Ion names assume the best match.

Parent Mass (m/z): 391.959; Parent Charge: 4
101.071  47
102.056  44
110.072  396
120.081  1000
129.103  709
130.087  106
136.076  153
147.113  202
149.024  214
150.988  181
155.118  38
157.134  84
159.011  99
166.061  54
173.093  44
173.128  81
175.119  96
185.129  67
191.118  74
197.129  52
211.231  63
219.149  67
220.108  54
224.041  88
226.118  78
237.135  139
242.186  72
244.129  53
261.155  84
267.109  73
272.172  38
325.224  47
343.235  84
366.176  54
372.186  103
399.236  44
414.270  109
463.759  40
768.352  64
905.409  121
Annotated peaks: 147.113 y(1) +K, 261.155 y(2) +N, 768.352 y(6), 905.409 y(7) +H, 242.186 b(2) +KL, 343.235 b(3) +T, 414.270 b(4) +A, 399.236 b(7) 2+ +FVH, 463.759 b(8) 2+ +E, 129.103 y(1)-H2O, 130.087 y(1)-NH3, 244.129 y(2)-NH3, 372.186 y(3)-NH3, 325.224 b(3)-H2O, 272.172 b(5)-H2O 2+, 173.093 internal TA, 237.135 internal VH, 267.109 internal HE, 366.176 internal VHE, 101.071 Imm-Q, 102.056 Imm-E, 110.072 Imm-H, 120.081 Imm-F, 136.076 Imm-Y
First choice: KLTAFVHEYSQNK (99%)
Modifications: none; Elemental formula: C71H109N19O21; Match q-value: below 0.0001; Source protein: Uroporphyrinogen decarboxylase (hemE, P32395); Species: Bacillus subtilis; Neutral mass: 1563.807 Da

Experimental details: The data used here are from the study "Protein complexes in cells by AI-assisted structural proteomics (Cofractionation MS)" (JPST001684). Organism of origin: Bacillus subtilis subsp. subtilis str. 168. The sample: strain: 168. For digestion, trypsin was used. The instrument was Q Exactive.